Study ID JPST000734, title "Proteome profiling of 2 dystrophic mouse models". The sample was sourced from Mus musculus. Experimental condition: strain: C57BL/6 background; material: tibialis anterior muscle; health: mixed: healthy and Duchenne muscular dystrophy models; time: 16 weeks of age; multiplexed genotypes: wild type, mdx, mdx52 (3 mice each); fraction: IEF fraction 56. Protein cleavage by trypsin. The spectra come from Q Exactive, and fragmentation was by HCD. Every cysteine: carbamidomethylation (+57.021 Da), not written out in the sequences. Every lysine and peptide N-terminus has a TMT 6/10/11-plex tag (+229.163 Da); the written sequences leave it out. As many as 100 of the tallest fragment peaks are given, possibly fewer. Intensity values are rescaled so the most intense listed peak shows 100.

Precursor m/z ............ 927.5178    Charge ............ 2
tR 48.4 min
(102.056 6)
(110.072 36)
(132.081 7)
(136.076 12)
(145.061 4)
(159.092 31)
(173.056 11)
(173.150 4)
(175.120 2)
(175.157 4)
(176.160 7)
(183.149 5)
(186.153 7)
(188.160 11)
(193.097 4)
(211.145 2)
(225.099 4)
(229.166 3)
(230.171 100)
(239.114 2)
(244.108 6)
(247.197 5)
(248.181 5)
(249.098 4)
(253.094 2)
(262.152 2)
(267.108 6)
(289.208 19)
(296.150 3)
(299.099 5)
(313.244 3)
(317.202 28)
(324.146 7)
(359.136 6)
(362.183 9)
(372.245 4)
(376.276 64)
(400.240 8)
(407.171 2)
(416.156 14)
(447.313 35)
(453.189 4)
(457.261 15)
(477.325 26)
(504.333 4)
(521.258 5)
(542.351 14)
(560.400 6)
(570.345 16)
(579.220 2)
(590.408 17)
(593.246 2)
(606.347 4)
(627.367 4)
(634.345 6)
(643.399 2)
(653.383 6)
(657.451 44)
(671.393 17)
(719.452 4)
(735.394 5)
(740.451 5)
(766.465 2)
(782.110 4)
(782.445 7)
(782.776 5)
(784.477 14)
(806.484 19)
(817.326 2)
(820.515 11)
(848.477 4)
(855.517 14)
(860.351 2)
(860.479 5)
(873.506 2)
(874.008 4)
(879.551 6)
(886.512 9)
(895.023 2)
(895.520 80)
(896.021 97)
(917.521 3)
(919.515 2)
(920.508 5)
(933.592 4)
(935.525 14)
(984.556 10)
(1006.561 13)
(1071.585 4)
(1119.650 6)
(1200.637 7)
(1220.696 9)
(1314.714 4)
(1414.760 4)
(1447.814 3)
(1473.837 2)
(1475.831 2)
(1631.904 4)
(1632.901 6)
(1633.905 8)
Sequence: SM(+15.99)GLTLAESELTK - confident
PTMs: oxidation on M2
Elemental formula: C74[13C]8H142N16[15N]2O27S
Backbone bonds with an ion: 11 of 12
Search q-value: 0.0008
From protein: Rho guanine nucleotide exchange factor 12 (Arhgef12, Q8R4H2)
Location: 488-500
Protein's organism: Mus musculus
Measured neutral mass: 1853.021 Da
Ions assigned:
230.171,tag ion
896.021,precursor-CH4SO 2+ iso1
895.520,precursor-CH4SO 2+
376.276,y1
317.202,b1
477.325,y2
289.208,a1
806.484,y5
590.408,y3
671.393,b5-CH4SO
570.345,b4-CH4SO
457.261,b3-CH4SO
784.477,b6-CH4SO
855.517,b7-CH4SO
935.525,y6
1006.561,y7
984.556,b8-CH4SO
1220.696,y9
400.240,b2-CH4SO
1200.637,b10-CH4SO
1119.650,y8
634.345,b4
102.056,immonium E
735.394,b5
521.258,b3
1414.760,b12-CH4SO
606.347,a4
848.477,b6
1071.585,b9-CH4SO
719.452,y4
917.521,y6-H2O
919.515,b7
1473.837,y12-CH4SO